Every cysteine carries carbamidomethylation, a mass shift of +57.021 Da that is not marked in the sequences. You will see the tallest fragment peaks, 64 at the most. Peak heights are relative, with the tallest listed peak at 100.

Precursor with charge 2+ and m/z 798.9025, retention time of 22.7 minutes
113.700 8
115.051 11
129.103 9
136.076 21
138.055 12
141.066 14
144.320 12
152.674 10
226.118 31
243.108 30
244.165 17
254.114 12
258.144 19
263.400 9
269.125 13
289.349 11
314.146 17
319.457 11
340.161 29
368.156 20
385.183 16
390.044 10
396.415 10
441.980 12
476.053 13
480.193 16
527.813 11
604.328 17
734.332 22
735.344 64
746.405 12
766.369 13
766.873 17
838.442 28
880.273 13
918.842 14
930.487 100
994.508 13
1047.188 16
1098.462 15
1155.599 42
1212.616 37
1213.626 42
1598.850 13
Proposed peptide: GGQAAGPQPSGAETIQK
Posterior probability: 90%
Next best: nothing close
Modified residues: none
Elemental formula: C66H109N21O25
Calculated monoisotopic mass: 1595.7903 Da
Precursor error: +0.1 ppm
Intensity explained: 44%
Observed mass: 1595.790 Da
Specificity: one end was not made by the enzyme
Residues whose order the peaks leave open: P7-Q8, P9-S10, G11-K17
Interpreted peaks:
y9	930.487
y11	1155.599
y12 isotope	1213.626
y12	1212.616
internal AGP	226.118
b3	243.108
b5-NH3	368.156
y2-NH3	258.144
b4	314.146
b5	385.183
y7	746.405
b2	115.051
y1-H2O	129.103

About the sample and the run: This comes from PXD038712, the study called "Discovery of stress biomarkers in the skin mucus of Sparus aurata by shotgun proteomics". The sample was prepared from Sparus aurata. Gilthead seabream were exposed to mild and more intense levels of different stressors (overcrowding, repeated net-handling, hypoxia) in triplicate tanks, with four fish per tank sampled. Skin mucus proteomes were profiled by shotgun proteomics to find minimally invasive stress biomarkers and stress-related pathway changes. Proteolytic enzyme: trypsin. MS used: Q Exactive.